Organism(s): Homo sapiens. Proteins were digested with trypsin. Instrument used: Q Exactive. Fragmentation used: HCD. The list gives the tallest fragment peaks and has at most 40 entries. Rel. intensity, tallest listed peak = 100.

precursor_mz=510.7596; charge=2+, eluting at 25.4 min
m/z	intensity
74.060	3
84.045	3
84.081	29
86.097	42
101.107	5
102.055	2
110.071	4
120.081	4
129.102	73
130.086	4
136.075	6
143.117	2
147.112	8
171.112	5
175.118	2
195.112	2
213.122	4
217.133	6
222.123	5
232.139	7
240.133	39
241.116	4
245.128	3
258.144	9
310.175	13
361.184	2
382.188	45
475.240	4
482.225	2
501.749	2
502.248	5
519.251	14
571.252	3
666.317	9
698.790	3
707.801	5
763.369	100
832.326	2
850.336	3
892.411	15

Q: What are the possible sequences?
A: KEPFGTEGR
Assignment confidence: 99%

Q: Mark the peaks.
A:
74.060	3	imm(T)
84.045	3	imm(E-H2O)
84.081	29	imm(K-NH3)
86.097	42	n/a
101.107	5	a1
102.055	2	imm(E)
110.071	4	n/a
120.081	4	imm(F)
129.102	73	n/a
130.086	4	n/a
136.075	6	n/a
143.117	2	n/a
147.112	8	n/a
171.112	5	n/a
175.118	2	y1
195.112	2	n/a
213.122	4	n/a
217.133	6	int PF-CO
222.123	5	n/a
232.139	7	y2
240.133	39	b2-H2O
241.116	4	b2-NH3
245.128	3	int PF
258.144	9	b2
310.175	13	n/a
361.184	2	y3
382.188	45	y7 2+
475.240	4	n/a
482.225	2	n/a
501.749	2	precursor-H2O 2+
502.248	5	precursor-NH3 2+
519.251	14	y5
571.252	3	n/a
666.317	9	y6
698.790	3	n/a
707.801	5	n/a
763.369	100	y7
832.326	2	n/a
850.336	3	n/a
892.411	15	y8

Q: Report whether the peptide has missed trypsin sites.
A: Count: 1. Location: after K1.

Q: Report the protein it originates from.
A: Glucose-6-phosphate 1-dehydrogenase (G6PD, P11413), residues 238 to 246.

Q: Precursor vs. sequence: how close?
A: With a calculated m/z of 510.7591, the error comes to +1.0 ppm.

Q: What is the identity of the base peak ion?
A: m/z 763.369 = y7; the last 7 residues (PFGTEGR), charge 1+.